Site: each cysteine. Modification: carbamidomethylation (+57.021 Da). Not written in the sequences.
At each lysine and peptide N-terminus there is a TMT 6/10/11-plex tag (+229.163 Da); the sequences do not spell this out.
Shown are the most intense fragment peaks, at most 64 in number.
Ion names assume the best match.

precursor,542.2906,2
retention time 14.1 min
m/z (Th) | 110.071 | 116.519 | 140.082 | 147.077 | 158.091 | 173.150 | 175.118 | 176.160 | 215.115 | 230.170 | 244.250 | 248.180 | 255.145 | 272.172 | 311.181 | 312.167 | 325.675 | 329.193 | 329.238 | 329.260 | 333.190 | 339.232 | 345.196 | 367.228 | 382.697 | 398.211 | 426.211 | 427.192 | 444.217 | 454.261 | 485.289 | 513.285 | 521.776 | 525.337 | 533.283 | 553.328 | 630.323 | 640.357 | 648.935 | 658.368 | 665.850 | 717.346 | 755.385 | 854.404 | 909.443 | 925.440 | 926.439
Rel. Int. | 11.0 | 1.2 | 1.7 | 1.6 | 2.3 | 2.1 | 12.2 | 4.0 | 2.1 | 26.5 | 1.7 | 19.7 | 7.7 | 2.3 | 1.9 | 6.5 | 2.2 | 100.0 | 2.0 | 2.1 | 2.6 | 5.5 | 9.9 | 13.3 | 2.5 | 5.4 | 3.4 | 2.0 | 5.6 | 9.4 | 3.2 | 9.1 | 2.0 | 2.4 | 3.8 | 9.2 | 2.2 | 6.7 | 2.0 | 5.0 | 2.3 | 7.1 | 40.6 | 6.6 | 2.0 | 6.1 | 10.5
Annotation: [(329.193, "y3"), (755.385, "b5"), (230.170, "tag ion"), (367.228, "b1"), (175.118, "y1"), (110.071, "imm H"), (454.261, "b2"), (553.328, "b3"), (255.145, "y2-NH3"), (717.346, "y7"), (640.357, "b4"), (312.167, "y3-NH3"), (444.217, "y4"), (339.232, "a1"), (533.283, "precursor-H2O²⁺"), (426.211, "y4-H2O"), (525.337, "a3"), (158.091, "y1-NH3"), (272.172, "y2"), (630.323, "y6"), (427.192, "y4-NH3"), (311.181, "y3-H2O")]
Likeliest peptide: HSVSN[Deamidated]GPR (confident, 99%)
Modifications: deamidation on N5
Precursor mass error: -0.5 ppm
Matched intensity: 72%
Bond coverage: 7 of 7
Precursor neutral mass: 1082.567 Da
Order taken from the database: none

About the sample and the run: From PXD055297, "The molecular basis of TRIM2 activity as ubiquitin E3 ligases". Species listed for the study: Homo sapiens and Mus musculus. Conditions of this sample: method: TMT isobaric labelling, high pH reversed-phase fractionation, nanoLC-MS/MS DDA; fraction: fraction 3. Digestion of the proteins employed trypsin. The fragmentation method was HCD.